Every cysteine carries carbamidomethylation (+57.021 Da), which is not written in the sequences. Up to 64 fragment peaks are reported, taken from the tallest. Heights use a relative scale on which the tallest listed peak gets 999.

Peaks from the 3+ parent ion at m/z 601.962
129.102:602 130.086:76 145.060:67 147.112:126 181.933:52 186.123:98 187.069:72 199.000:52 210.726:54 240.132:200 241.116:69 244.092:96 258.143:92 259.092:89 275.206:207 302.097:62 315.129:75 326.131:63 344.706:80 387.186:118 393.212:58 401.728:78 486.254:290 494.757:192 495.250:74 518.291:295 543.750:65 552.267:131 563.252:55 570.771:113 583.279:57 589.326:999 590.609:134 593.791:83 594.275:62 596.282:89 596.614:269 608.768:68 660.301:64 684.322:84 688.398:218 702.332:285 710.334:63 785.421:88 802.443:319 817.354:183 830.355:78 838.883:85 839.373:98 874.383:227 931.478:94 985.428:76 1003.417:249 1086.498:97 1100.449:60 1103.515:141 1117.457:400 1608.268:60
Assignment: KEEVDTNGENVANEKK
Probability: 99%
Mods: none
Chemical formula: C73H122N22O31
Calculated monoisotopic mass: 1802.8646 Da
Matched intensity: 61%
Cleavages seen: 12 of 15
Taxon: Caenorhabditis elegans
Identified fragments: 129.102 -> y1-H2O+ | 130.086 -> y1-NH3+ | 147.112 -> y1+ | 187.069 -> int GE | 240.132 -> b2-H2O+ | 241.116 -> b2-NH3+ | 244.092 -> int EN | 258.143 -> b2+ | 259.092 -> int EE | 275.206 -> y2+ | 315.129 -> int ANE | 344.706 -> y6++ | 387.186 -> b3+ | 393.212 -> y7-NH3++ | 401.728 -> y7++ | 486.254 -> b4+ | 494.757 -> y9++ | 518.291 -> y4+ | 583.279 -> b5-H2O+ | 589.326 -> y5+ | 593.791 -> y11-NH3++ | 596.282 -> p-NH3+++ | 684.322 -> b6-H2O+ | 688.398 -> y6+ | 702.332 -> b6+ | 785.421 -> y7-NH3+ | 802.443 -> y7+ | 931.478 -> y8+

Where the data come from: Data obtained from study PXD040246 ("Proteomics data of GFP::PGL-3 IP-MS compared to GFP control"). Taxon: Caenorhabditis elegans. Sample details: material: embryos; treatment: heat stress (26 °C); extract: GFP-Trap immunoprecipitation. Peptides were produced with trypsin as the protease. Fragmentation was carried out by HCD, with Orbitrap Exploris 480 as the instrument.